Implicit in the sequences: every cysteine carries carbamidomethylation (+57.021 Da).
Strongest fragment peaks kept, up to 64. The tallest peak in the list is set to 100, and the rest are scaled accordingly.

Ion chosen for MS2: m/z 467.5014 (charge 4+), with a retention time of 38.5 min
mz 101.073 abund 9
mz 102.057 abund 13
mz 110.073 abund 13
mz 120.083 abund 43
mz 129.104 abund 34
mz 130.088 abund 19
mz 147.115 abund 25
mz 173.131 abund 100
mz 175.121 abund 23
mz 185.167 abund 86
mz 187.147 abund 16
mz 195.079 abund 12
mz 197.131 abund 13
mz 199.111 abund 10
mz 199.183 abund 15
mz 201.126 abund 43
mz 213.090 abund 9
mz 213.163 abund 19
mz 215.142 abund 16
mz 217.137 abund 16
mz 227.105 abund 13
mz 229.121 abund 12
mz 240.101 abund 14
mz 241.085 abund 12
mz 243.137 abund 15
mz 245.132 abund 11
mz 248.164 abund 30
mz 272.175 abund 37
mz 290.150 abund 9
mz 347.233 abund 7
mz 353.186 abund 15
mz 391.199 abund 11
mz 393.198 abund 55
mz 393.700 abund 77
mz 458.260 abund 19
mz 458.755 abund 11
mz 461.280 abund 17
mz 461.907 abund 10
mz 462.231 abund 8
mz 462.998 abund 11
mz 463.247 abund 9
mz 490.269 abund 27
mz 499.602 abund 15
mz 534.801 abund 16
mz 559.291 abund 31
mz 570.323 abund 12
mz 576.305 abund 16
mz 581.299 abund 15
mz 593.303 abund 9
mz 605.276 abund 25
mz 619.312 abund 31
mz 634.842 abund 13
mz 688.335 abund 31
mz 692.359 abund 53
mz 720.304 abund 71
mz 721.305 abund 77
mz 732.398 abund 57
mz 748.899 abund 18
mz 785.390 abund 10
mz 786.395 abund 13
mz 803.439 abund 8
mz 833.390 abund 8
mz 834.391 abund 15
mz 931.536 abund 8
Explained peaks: 147.12 is y1 +K | 248.16 is y2 +T | 347.23 is y3 +V | 461.28 is y4 +N | 576.31 is y5 +D | 803.44 is y7 +QV | 931.54 is y8 +K | 534.80 is y9++ +H | 570.32 is y10++ +A | 634.84 is y11++ +E | 692.36 is y12++ +D | 461.91 is y12+++ | 748.90 is y13++ +L | 499.60 is y13+++ | 129.10 is y1-H2O | 130.09 is y1-NH3 | 240.10 is b2-H2O | 241.09 is b2-NH3 | 353.19 is b3-H2O | 581.30 is b5-H2O | 101.07 is a1 | 463.00 is prec-H2O++++ | 463.25 is prec-NH3++++ | 102.06 is imm(E) | 110.07 is imm(H)
Top hit: QEILDEAHKQVDNVTK 99%
Elemental formula: C79H131N23O29; Theoretical neutral mass: 1865.9483 Da; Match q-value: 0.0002; Protein match: DNA-directed RNA polymerase subunit beta' (rpoC, A0A2R7ZTM7); Species: Carnobacterium divergens; Observed mass: 1865.976 Da; Stretches of unproven order: Q1-I3, Q10-V11
Another precursor seems to contribute: SILEVSER/2 at m/z 466.76, with 175.12 is y1 | 201.13 is b2 | 391.20 is y3 | 490.27 is y4 | 619.31 is y5 | 732.40 is y6

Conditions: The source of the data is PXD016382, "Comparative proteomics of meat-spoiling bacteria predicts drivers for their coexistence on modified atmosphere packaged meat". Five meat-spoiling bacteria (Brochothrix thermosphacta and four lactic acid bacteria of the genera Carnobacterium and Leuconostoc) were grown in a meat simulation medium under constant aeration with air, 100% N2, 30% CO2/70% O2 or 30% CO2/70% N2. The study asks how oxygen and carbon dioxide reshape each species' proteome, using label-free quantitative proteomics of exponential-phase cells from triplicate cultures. Sample conditions: material: bacterial cells; medium: meat simulation medium; time: exponential growth phase. Proteolysis: trypsin. The fragmentation method was HCD, and the measurements were made on Q Exactive HF-X.